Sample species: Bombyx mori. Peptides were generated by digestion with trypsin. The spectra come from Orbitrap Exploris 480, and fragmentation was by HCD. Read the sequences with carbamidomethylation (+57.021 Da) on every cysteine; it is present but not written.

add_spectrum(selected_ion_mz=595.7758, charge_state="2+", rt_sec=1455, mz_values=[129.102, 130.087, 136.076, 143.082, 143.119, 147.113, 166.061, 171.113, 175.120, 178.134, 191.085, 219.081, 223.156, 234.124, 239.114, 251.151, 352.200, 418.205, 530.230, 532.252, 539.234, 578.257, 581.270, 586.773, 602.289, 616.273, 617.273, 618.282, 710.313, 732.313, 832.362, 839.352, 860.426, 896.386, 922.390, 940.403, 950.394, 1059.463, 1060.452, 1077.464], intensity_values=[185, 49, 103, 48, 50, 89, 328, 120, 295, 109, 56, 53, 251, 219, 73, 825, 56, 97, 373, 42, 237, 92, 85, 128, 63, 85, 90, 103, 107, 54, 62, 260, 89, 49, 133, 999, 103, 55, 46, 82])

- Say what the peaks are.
  175.120 (y1) | 581.270 (y4) | 710.313 (y5) | 839.352 (y6) | 940.403 (y7) | 1077.464 (y8) | 539.234 (y8++) | 251.151 (b2) | 352.200 (b3) | 922.390 (y7-H2O) | 530.230 (y8-H2O++) | 223.156 (a2) | 586.773 (precursor-H2O++) | 239.114 (HT internal) | 136.076 (imm Y)

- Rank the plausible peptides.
  LHTEENYER 0.99

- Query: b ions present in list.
  b2 and b3.

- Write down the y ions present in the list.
  y1, y4, y5, y6, y7 and y8.